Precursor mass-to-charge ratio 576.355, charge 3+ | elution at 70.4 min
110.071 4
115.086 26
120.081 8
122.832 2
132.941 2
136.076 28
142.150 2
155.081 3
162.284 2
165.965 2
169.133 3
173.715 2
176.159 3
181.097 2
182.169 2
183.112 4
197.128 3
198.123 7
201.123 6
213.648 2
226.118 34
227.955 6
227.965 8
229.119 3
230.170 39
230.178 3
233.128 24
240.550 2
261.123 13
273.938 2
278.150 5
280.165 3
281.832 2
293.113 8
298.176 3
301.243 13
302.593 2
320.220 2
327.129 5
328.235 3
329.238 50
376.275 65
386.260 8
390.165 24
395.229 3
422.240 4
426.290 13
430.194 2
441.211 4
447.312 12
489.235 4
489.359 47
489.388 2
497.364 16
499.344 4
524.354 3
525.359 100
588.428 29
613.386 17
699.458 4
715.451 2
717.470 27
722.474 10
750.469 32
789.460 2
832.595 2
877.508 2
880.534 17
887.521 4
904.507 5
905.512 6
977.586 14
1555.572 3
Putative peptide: [+229.1629]-VPVPQPYEVIK[+229.1629]
Probability correct: 99%
Modified residues: a TMT 6/10/11-plex tag on the N-terminus and a TMT 6/10/11-plex tag on K11
Elemental formula: C77[13C]8H137N15[15N]2O20
Matched intensity: 77%
Cleavages seen: 9 of 10
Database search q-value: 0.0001
Observed mass: 1726.043 Da
Fragment annotation: 136.076 -> Imm-Y, 169.133 -> int PV-CO, 197.128 -> int PV, 198.123 -> int PQ-CO, 201.123 -> int EV-CO, 226.118 -> int PQ, 229.119 -> int EV, 230.170 -> intact tag, 233.128 -> int PY-CO, 261.123 -> int PY, 293.113 -> int YE, 301.243 -> a1, 329.238 -> b1, 376.275 -> y1, 390.165 -> int PYE, 422.240 -> int PVPQ, 426.290 -> b2, 489.235 -> int PYEV, 489.359 -> y2, 497.364 -> a3, 525.359 -> b3, 588.428 -> y3, 699.458 -> y4-H2O, 717.470 -> y4, 722.474 -> a5, 750.469 -> b5, 880.534 -> y5, 977.586 -> y6

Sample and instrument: This one is from Drosophila melanogaster. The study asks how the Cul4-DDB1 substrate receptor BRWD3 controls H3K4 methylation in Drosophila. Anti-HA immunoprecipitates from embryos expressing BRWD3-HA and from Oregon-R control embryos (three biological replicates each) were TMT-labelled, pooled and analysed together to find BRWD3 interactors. Experimental condition: material: embryos; time: 18-24 h after egg laying; extract: anti-HA immunoprecipitation; mixed conditions: BRWD3-HA IP and Oregon-R control IP, 3 replicates each. Protease for the digest: trypsin. The mass spectrometer used was Orbitrap Fusion, with HCD as the fragmentation method.